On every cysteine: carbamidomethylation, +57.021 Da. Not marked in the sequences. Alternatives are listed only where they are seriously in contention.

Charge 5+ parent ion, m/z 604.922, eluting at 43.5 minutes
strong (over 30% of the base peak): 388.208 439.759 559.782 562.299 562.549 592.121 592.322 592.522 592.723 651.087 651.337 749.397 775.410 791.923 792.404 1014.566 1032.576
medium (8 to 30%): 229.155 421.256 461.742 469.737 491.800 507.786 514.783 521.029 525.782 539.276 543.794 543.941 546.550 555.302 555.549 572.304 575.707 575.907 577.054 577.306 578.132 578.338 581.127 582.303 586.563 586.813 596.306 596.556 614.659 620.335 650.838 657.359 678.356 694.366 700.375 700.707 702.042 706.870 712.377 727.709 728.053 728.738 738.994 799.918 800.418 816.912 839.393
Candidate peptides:
1. ARENAGIKGKM[+15.9949]GREDIVKEFPGAEVRF - fairly high
PTMs: oxidation on M11; Monoisotopic mass: 3019.5662 Da; Matched intensity: 44%; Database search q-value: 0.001; Measured neutral mass: 3019.574 Da; Residues the ladder does not order: A1-I7, G9-M11, G12-D15, I16-V17, G22-E24, V25-F27
What each peak is:
- y3+, 421.256
- y6+, 678.356
- y7+, 775.410
- y7++, 388.208
- y8++, 461.742
- y19+++, 727.709
- b7+, 712.377
- b11++, 586.813
- b15+++, 543.941
- b17+++, 614.659
- b18+++, 657.359
- b19+++, 700.375
- b20+++, 749.397
- b7-H2O+, 694.366
- prec-CH4SO^5, 592.121
- prec-CH4SO^5 isotope, 592.322
- prec-CH4SO^5 2nd isotope, 592.522
- prec-CH4SO^5 3rd isotope, 592.723
- b19+++ isotope, 700.707

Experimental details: Species sampled: Chlamydomonas reinhardtii. The sample: run type: fraction series; strain: UTEX 90; material: whole-cell native extract; treatment: DSSO crosslinking (0.5 mM, 1 hour); extract: size exclusion chromatography fraction of native extract; fraction: SEC fraction 14. The digestion used chymotrypsin. MS instrument: Orbitrap Fusion Lumos | fragmentation: CID.